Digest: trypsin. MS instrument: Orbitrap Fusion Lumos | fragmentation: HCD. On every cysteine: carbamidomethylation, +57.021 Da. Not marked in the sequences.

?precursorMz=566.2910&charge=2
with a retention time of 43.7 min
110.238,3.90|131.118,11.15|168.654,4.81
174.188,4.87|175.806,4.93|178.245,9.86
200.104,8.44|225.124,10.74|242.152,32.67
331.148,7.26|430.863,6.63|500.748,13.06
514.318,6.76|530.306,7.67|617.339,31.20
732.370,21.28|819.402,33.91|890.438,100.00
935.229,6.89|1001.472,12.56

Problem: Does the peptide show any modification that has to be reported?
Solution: Yes. The peptide carries the following: deamidation on N5.

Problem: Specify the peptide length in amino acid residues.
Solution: Residues: 11.

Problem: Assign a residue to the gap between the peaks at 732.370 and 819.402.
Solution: The gap equals 87.032 and corresponds to serine (S), which has a residue mass of 87.032.

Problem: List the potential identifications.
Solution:
1. IQASN(deam)SLNAGR (prob. 99%)

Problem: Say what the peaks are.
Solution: y5 = 530.306; y6 = 617.339; y7 = 732.370; y8 = 819.402; y9 = 890.438; b2 = 242.152; y10-NH3 = 1001.472; y10-H2O++ = 500.748; b2-NH3 = 225.124; int QA = 200.104

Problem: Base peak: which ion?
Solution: The ion y9 accounts for m/z 890.438: the last 9 residues (ASNSLNAGR), charge 1+.

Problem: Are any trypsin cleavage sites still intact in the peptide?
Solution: None present.